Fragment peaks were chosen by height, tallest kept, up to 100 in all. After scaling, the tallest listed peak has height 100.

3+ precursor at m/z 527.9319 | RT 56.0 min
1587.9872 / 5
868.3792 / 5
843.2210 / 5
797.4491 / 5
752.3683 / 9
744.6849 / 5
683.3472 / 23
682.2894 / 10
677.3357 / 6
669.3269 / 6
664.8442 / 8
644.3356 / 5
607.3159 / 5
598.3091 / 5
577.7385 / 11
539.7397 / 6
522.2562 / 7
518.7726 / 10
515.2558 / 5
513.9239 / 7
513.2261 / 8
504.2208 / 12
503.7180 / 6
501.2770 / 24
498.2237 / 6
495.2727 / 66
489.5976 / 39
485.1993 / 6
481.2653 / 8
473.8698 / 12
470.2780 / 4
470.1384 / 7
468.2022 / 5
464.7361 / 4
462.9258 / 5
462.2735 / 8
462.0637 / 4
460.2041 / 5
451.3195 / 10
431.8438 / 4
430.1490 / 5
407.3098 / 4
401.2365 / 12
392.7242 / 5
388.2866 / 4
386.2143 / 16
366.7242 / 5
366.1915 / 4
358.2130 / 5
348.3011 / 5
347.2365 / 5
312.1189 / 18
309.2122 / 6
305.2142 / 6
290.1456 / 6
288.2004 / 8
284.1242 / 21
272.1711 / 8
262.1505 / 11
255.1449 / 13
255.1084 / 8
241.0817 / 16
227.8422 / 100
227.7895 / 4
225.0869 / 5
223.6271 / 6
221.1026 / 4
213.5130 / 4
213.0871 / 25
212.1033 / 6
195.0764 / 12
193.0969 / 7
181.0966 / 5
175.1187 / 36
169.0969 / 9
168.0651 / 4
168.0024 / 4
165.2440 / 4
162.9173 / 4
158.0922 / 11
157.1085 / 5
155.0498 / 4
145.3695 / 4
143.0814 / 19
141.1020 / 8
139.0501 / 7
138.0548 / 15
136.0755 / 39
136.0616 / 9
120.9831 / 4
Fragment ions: p-98^3+ 495.2727, y(1) 175.1187, y(7) 683.3472, y(4) 386.2143, y(2)-17 255.1449, b(4)-98^2+ 401.2365, y(1)-17 158.0922, y(8)-98 752.3683, y(2) 272.1711, p-17^3+ 522.2562, tag ion 305.2142, int. GGP 212.1033, b(2)^2+ 309.2122, y(1)-18 157.1085, y(5) 515.2558, b(3)^2+ 366.7242, b(3)-17^2+ 358.2130
Assignment: [+304.2071]-RRDS[+79.9663]PAEGGPR
How sure: high
PTMs: a TMTpro tag on the N-terminus and phosphorylation on S4
Calculated monoisotopic mass: 1580.7745 Da
Precursor error: -0.4 ppm
Cleavages seen: 7 of 10
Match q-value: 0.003
Precursor neutral mass: 1580.774 Da
Stretches of unproven order: R1-R2, P5-A6

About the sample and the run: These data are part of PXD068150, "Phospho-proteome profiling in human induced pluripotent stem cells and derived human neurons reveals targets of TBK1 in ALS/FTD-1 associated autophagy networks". The sample analysed here came from Homo sapiens. Sample conditions: method: TMTpro 18-plex, Orbitrap HCD MS2. Digestion protease: trypsin. Precursors were fragmented using HCD.